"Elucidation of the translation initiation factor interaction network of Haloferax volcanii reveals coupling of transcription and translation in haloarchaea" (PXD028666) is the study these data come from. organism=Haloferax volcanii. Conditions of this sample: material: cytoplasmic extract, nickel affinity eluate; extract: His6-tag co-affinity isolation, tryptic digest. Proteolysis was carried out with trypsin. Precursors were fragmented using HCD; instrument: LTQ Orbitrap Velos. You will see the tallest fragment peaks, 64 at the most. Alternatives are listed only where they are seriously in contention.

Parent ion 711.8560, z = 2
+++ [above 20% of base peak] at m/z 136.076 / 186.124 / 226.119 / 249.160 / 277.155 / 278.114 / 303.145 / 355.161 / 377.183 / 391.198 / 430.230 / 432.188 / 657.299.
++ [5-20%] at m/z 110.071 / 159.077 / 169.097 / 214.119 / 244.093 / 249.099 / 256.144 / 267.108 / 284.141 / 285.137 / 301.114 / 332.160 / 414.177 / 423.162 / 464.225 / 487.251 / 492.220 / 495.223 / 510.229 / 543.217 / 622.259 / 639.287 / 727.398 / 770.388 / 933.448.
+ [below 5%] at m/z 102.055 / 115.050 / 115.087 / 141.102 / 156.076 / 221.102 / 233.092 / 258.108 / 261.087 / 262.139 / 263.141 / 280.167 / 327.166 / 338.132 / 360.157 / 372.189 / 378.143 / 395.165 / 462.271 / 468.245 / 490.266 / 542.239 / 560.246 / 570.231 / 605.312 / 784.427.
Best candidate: IYNVYLPQEHF (very high, 99%)
PTMs: none | Calculated monoisotopic mass: 1421.6980 Da | Intensity explained: 76% | Backbone bonds with an ion: 8 of 10 | Neutral mass: 1421.697 Da | Peptide ends: one end was not made by the enzyme | Order taken from the database: I1-Y2, H10-F11
Annotation: 303.145 y2 +HF, 432.188 y3 +E, 560.246 y4 +Q, 657.299 y5 +P, 770.388 y6 +L, 933.448 y7 +Y, 277.155 b2 +IY, 391.198 b3 +N, 490.266 b4 +V, 285.137 y2-H2O, 414.177 y3-H2O, 542.239 y4-H2O, 543.217 y4-NH3, 639.287 y5-H2O, 377.183 y6-NH3²⁺, 249.160 a2, 462.271 a4, 186.124 internal NV-CO, 214.119 internal NV, 226.119 internal PQ, 249.099 internal EH-H2O, 258.108 internal QE, 263.141 internal VY, 267.108 internal EH, 278.114 internal YN, 355.161 internal PQE, 395.165 internal QEH, 468.245 internal LPQE, 492.220 internal PQEH, 102.055 immonium E, 110.071 immonium H, 136.076 immonium Y